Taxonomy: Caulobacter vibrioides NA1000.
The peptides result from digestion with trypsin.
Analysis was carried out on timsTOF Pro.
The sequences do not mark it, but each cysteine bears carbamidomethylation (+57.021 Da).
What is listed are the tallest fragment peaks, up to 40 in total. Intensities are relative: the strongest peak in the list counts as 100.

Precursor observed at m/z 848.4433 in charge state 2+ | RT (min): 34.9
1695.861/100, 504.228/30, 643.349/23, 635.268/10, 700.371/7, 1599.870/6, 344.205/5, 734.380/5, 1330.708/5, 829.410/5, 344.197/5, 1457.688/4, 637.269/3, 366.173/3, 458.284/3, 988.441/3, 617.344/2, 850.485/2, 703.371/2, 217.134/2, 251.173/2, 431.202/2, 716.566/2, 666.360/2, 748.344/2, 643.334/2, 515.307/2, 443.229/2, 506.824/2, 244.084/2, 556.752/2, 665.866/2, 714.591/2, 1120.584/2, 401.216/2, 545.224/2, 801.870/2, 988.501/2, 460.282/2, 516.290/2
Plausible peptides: {"LDHPIFQVIDQQSR": "tentative"}
Fragment assignments: [(366.173, "b3"), (617.344, "y10^2+"), (665.866, "y11^2+"), (734.380, "y12^2+"), (1120.584, "y9"), (1330.708, "y11")]